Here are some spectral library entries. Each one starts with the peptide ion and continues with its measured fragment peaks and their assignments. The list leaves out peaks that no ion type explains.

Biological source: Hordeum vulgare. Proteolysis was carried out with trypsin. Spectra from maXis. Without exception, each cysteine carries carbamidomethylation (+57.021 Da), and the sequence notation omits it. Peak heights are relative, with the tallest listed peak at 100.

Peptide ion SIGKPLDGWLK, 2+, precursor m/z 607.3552
260.198,7 [y2] 326.174,16 [int. PLD] 359.134,7 [int. DGW] 368.233,9 [b4-H2O] 383.193,9 [int. PLDG]
386.241,10 [b4] 503.298,35 [y4] 569.274,19 [int. PLDGW] 601.295,7 [y5-NH3] 618.330,15 [y5]
682.360,19 [int. PLDGWL] 731.415,7 [y6] 810.453,9 [y7-H2O] 828.465,100 [y7] 1013.585,18 [y9]
Confidence in the match: 99%

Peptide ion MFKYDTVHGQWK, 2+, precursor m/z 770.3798
279.116,54 [b2] 315.183,17 [y2-H2O] 333.194,94 [y2] 390.191,10 [b3-NH3] 407.215,83 [b3]
461.250,14 [y3] 479.218,10 [int. YDTV] 518.274,89 [y4] 552.271,17 [b4-H2O] 570.275,86 [b4]
655.335,100 [y5] 685.297,36 [b5] 786.351,14 [b6] 837.439,9 [y7-H2O] 857.423,9 [a7]
885.421,33 [b7] 970.475,48 [y8] 1133.539,29 [y9]
Confidence in the match: 99%

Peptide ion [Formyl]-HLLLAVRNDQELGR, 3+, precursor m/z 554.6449
261.136,7 [b2-H2O] 279.147,100 [b2] 328.199,9 [y3-NH3] 345.226,36 [y3] 364.238,11 [a3]
374.223,15 [b3-H2O] 392.232,63 [b3] 474.267,14 [y4] 505.316,17 [b4] 570.795,6 [y10-NH3²⁺]
576.353,9 [b5] 579.311,12 [y10²⁺] 602.329,34 [y5] 635.850,31 [y11²⁺] 692.393,36 [y12²⁺]
748.935,9 [y13²⁺] 831.393,6 [y7]
Confidence in the match: 85%